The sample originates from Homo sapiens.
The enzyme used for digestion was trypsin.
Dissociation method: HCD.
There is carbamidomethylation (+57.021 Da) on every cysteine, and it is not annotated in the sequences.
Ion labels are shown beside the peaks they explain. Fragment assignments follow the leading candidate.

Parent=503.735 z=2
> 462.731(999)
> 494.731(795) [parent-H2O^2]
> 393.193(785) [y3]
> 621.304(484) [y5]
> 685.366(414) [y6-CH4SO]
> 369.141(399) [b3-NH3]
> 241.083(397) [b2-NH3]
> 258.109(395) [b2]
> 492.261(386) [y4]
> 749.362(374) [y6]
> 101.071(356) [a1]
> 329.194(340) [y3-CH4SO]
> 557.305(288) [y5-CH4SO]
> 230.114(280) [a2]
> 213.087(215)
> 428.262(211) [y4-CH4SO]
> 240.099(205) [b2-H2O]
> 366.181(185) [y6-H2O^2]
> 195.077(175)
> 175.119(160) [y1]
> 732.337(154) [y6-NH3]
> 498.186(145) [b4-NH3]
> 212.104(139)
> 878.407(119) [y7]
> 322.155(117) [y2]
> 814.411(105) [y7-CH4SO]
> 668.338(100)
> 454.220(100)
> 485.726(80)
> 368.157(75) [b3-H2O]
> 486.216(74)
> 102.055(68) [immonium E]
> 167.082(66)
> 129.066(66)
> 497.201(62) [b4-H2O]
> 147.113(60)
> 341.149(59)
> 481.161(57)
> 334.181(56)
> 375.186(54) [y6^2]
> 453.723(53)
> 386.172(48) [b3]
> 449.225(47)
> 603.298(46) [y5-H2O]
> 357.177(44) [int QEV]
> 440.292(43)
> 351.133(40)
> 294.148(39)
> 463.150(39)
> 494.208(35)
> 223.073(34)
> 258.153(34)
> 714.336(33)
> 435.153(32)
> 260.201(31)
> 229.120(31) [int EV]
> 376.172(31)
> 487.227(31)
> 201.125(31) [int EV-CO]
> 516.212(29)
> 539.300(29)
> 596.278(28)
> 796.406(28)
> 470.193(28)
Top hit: QEQEVAM[Oxidation]R - 0.99
Mods: oxidation on M7
Explained intensity: 72%
Bond coverage: 7 of 7
Species: Homo sapiens
Observed mass: 1005.455 Da
Order not fixed by the main ion series: none